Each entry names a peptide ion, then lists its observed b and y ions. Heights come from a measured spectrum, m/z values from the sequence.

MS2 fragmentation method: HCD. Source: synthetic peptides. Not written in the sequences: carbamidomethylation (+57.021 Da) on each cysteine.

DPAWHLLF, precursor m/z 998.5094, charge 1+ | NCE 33
166.086 / 500 = y1
213.087 / 900 = b2
279.170 / 200 = y2
284.124 / 5801 = b3
470.203 / 3301 = b4
529.313 / 6001 = y4
607.262 / 10000 = b5
715.393 / 1200 = y5
720.346 / 9302 = b6
786.430 / 300 = y6
833.430 / 3201 = b7
883.482 / 2600 = y7

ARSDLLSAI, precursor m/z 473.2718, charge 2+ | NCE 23
132.102 / 5098 = y1
203.139 / 4099 = y2
290.171 / 1500 = y3
328.690 / 400 = b6++
372.206 / 1000 = b7++
403.255 / 200 = y4
407.725 / 800 = b8++
430.204 / 300 = b4
543.289 / 1700 = b5
656.373 / 5400 = b6
743.405 / 6602 = b7
814.442 / 10000 = b8

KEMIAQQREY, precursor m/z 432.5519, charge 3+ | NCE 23
182.081 / 1500 = y1
251.638 / 100 = b4++
258.145 / 700 = b2
287.157 / 1300 = b5++
298.145 / 400 = y4++
351.186 / 500 = b6++
362.175 / 1000 = y5++
389.185 / 4600 = b3
397.693 / 600 = y6++
454.235 / 100 = y7++
467.225 / 2800 = y3
493.266 / 800 = b8++
502.269 / 10000 = b4
557.787 / 3201 = b9++
573.307 / 5000 = b5
595.283 / 9199 = y4
701.365 / 700 = b6
723.342 / 3899 = y5
794.379 / 700 = y6

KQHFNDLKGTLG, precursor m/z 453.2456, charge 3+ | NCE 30
189.123 / 5884 = y2
197.614 / 883 = b3++
257.161 / 1177 = b2
271.148 / 1765 = b4++
328.169 / 2646 = b5++
385.683 / 5000 = b6++
394.220 / 10000 = b3
442.225 / 1471 = b7++
475.287 / 4412 = y5
482.759 / 588 = y9++
506.272 / 2059 = b8++
534.783 / 2646 = b9++
541.288 / 1471 = b4
551.288 / 1177 = y10++
585.307 / 7354 = b10++
588.372 / 3235 = y6
615.317 / 883 = y11++
641.849 / 1765 = b11++
655.331 / 294 = b5
703.398 / 3530 = y7
770.358 / 2059 = b6
817.441 / 2059 = y8
883.442 / 2942 = b7
964.510 / 294 = y9
1011.537 / 294 = b8

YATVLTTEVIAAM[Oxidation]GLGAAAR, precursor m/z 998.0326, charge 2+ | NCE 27
175.119 / 900 = y1
235.108 / 1400 = b2
246.156 / 700 = y2
317.193 / 700 = y3
336.155 / 2400 = b3
388.230 / 500 = y4
435.224 / 1700 = b4
445.252 / 2800 = y5
548.308 / 700 = b5
615.357 / 3201 = y7
762.393 / 2600 = y8
833.430 / 7500 = y9
879.446 / 800 = b8
904.467 / 10000 = y10
978.514 / 1801 = b9
1017.551 / 10000 = y11
1116.619 / 6201 = y12
1245.662 / 4500 = y13
1346.710 / 5400 = y14
1447.757 / 8799 = y15
1560.841 / 3301 = y16

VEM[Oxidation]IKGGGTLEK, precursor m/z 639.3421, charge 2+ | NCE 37
147.113 / 4900 = y1
229.118 / 5298 = b2
276.155 / 2800 = y2
376.154 / 6001 = b3
389.239 / 1000 = y3
395.227 / 1000 = y8++
445.226 / 100 = b9++
451.769 / 300 = y9++
489.238 / 700 = b4
525.287 / 1700 = y10++
547.309 / 500 = y5
589.808 / 1300 = y11++
604.330 / 1300 = y6
617.333 / 200 = b5
661.352 / 10000 = y7
674.354 / 100 = b6
788.397 / 200 = b8
789.446 / 6401 = y8
889.445 / 600 = b9
902.531 / 2400 = y9
1049.566 / 600 = y10
1131.571 / 200 = b11

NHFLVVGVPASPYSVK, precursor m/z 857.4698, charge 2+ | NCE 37
147.113 / 800 = y1
246.181 / 400 = y2
252.109 / 10000 = b2
333.213 / 1100 = y3
399.178 / 7300 = b3
496.277 / 400 = y4
512.262 / 2700 = b4
593.329 / 4500 = y5
611.330 / 1300 = b5
680.361 / 1400 = y6
710.398 / 300 = b6
767.420 / 800 = b7
848.451 / 5298 = y8
866.488 / 600 = b8
947.520 / 400 = y9
1004.541 / 1500 = y10
1103.609 / 1100 = y11
1202.678 / 600 = y12
1315.762 / 400 = y13
1462.830 / 200 = y14

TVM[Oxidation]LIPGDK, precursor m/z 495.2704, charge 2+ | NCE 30
147.113 / 1100 = y1
201.123 / 2300 = b2
262.140 / 200 = y2
319.161 / 300 = y3
348.159 / 1400 = b3
395.212 / 1000 = y7++
416.214 / 10000 = y4
444.747 / 600 = y8++
461.243 / 700 = b4
529.298 / 1700 = y5
642.382 / 1600 = y6
789.417 / 4900 = y7

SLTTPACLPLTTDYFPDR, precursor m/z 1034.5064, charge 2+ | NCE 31
175.119 / 700 = y1
201.123 / 1300 = b2
302.171 / 700 = b3
387.199 / 1200 = y3
403.219 / 200 = b4
534.267 / 600 = y4
612.798 / 300 = y10++
697.330 / 1899 = y5
812.357 / 400 = y6
833.401 / 800 = y14++
883.925 / 200 = y15++
913.405 / 700 = y7
1014.453 / 900 = y8
1127.537 / 300 = y9
1224.589 / 10000 = y10
1337.674 / 1500 = y11
1497.704 / 1100 = y12
1568.741 / 600 = y13
1665.794 / 3799 = y14
1766.842 / 200 = y15

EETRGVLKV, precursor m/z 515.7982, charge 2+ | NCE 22
118.086 / 2700 = y1
246.181 / 3201 = y2
259.092 / 600 = b2
359.265 / 1100 = y3
386.756 / 3101 = y7++
451.277 / 1200 = y8++
457.259 / 6899 = b8++
672.331 / 2000 = b6
785.415 / 10000 = b7
913.510 / 2000 = b8